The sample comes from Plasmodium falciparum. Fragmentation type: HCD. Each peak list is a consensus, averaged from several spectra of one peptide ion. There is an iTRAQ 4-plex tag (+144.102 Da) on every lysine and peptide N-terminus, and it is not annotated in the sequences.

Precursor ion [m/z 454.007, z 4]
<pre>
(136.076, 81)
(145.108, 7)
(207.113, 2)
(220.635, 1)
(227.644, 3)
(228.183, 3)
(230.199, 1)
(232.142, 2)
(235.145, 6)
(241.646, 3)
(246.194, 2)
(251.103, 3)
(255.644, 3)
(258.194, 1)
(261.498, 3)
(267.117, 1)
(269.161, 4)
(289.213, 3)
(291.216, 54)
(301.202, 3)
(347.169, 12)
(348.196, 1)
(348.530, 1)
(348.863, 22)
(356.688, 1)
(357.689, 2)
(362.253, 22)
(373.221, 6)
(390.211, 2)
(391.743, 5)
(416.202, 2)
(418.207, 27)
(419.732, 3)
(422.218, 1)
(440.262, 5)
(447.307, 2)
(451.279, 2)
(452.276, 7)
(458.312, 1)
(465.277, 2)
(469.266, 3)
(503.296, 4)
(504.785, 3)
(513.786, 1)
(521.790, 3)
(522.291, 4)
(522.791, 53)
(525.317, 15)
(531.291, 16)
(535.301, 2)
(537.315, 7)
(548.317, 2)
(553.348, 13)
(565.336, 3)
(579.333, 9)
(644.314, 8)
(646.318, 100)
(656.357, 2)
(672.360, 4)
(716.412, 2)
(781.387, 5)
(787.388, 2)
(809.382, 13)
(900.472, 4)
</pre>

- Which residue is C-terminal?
  K (lysine).

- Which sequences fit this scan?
  LDHKFDLMYAK
P(correct): 99%

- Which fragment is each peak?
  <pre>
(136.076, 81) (immonium Y)
(145.108, 7) (intact tag)
(207.113, 2) (none)
(220.635, 1) (none)
(227.644, 3) (none)
(228.183, 3) (none)
(230.199, 1) (a1)
(232.142, 2) (none)
(235.145, 6) (none)
(241.646, 3) (none)
(246.194, 2) (none)
(251.103, 3) (none)
(255.644, 3) (b3 2+)
(258.194, 1) (b1)
(261.498, 3) (b4 3+)
(267.117, 1) (none)
(269.161, 4) (none)
(289.213, 3) (none)
(291.216, 54) (y1)
(301.202, 3) (none)
(347.169, 12) (none)
(348.196, 1) (none)
(348.530, 1) (none)
(348.863, 22) (b6 3+)
(356.688, 1) (none)
(357.689, 2) (none)
(362.253, 22) (y2)
(373.221, 6) (b2)
(390.211, 2) (none)
(391.743, 5) (b4 2+)
(416.202, 2) (none)
(418.207, 27) (none)
(419.732, 3) (none)
(422.218, 1) (none)
(440.262, 5) (none)
(447.307, 2) (none)
(451.279, 2) (none)
(452.276, 7) (none)
(458.312, 1) (none)
(465.277, 2) (b5 2+)
(469.266, 3) (none)
(503.296, 4) (none)
(504.785, 3) (none)
(513.786, 1) (b6-H2O 2+)
(521.790, 3) (none)
(522.291, 4) (none)
(522.791, 53) (b6 2+)
(525.317, 15) (y3)
(531.291, 16) (none)
(535.301, 2) (internal KFD)
(537.315, 7) (none)
(548.317, 2) (none)
(553.348, 13) (none)
(565.336, 3) (none)
(579.333, 9) (b7 2+)
(644.314, 8) (none)
(646.318, 100) (none)
(656.357, 2) (y4)
(672.360, 4) (internal DHKF)
(716.412, 2) (none)
(781.387, 5) (none)
(787.388, 2) (none)
(809.382, 13) (none)
(900.472, 4) (none)
</pre>

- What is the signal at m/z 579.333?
  The peak at m/z 579.333 belongs to b7 2+, i.e. the first 7 residues (LDHKFDL), charge 2+.